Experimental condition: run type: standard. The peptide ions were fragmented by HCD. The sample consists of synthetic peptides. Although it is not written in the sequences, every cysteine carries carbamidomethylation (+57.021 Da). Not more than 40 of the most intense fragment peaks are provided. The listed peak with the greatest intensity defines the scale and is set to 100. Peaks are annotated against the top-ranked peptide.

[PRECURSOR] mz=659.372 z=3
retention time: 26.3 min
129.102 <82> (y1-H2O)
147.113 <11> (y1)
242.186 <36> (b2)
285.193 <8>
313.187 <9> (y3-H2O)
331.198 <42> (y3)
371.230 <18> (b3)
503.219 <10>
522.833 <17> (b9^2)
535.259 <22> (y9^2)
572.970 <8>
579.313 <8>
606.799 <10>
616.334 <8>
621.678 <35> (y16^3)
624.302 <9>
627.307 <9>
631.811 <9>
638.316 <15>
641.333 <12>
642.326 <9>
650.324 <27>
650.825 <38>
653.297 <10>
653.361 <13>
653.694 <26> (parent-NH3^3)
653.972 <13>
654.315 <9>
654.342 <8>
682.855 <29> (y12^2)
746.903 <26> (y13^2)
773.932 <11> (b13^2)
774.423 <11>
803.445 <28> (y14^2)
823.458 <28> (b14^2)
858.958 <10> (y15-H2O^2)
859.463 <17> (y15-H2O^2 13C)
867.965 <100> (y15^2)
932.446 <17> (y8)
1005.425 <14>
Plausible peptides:
- LKEIKPVVHCDINVPSK - very strong
Formula: C88H150N24O25S; Monoisotopic mass: 1975.0925 Da; Explained intensity: 69%; Bonds covered: 10 of 16